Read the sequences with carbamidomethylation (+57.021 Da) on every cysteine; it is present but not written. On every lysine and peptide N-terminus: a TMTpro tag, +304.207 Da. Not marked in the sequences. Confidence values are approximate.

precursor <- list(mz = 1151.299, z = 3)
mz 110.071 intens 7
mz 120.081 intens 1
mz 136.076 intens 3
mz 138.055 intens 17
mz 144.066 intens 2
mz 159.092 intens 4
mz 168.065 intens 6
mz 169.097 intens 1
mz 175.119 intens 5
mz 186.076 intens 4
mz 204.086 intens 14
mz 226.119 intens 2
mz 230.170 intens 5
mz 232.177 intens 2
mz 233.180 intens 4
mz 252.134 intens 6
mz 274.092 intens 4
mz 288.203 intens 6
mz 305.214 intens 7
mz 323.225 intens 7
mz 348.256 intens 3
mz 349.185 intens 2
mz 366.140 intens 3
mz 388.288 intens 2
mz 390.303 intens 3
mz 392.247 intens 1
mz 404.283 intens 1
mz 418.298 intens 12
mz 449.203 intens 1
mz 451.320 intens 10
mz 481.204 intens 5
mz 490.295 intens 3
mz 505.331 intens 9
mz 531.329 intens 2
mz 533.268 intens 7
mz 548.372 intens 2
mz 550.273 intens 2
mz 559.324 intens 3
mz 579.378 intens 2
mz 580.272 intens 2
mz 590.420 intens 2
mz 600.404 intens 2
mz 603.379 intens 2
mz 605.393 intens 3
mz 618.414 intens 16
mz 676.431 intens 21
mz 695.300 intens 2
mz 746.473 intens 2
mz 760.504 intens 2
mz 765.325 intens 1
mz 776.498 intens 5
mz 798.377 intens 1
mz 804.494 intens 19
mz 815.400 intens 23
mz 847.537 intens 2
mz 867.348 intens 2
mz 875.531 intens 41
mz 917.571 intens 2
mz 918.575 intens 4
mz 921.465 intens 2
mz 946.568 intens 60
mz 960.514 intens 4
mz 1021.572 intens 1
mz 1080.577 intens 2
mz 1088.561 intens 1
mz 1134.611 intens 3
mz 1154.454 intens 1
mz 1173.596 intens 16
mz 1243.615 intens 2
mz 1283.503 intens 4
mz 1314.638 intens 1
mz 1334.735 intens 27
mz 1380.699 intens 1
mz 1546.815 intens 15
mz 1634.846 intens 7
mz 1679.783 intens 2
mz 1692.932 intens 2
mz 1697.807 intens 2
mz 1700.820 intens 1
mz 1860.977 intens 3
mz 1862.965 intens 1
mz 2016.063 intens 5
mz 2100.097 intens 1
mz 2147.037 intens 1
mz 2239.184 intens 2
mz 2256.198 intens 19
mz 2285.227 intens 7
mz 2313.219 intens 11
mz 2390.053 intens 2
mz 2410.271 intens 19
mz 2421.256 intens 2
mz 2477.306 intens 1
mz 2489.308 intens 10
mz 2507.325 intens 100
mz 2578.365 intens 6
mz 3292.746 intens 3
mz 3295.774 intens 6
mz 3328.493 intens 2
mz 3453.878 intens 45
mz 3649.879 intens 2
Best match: LSLWAAPPGPPLSGGLSPDSKPGGAPSSSR (confidence 90%)
Elemental formula: C142[13C]14H249N37[15N]4O46
Monoisotopic mass: 3450.8756 Da
Cleavages seen: 13 of 29
From protein: Arf-GAP with GTPase, ANK repeat and PH domain-containing protein 2 (Agap2, Q8CGU4)
Position in protein: 112-141
Organism: Rattus norvegicus
Precursor neutral mass: 3450.875 Da
Residues the ladder does not order: P7-S13, G14-S17, P18-D19, S20-K21, P22-A25, P26-S27
Fragment matches: 175.119 y1; 349.185 y3; 533.268 y5; 815.400 y9; 1334.735 y11; 1546.815 y13; 1860.977 y17; 418.298 b1; 505.331 b2; 618.414 b3; 804.494 b4; 875.531 b5; 946.568 b6; 798.377 y9-17; 2489.308 y24-17; 600.404 b3-18; 390.303 a1; 590.420 a3; 776.498 a4; 847.537 a5; 918.575 a6; 226.119 GAP internal; 252.134 PPG internal; 559.324 PPGPPL internal; 159.092 imm(W); 305.214 tag ion

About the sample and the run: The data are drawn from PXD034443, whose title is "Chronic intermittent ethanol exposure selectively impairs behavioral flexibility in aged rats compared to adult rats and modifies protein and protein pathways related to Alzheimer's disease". Source organism: Rattus norvegicus. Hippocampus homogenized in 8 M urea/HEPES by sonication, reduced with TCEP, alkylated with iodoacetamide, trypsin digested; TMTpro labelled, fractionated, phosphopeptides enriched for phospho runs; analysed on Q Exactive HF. Recorded for this sample: material: hippocampus; time: aged (70 weeks old at start); tmt mix: ethanol gavage and water gavage rats; fraction: 21. The enzyme used for digestion was trypsin. Which instrument? Q Exactive HF.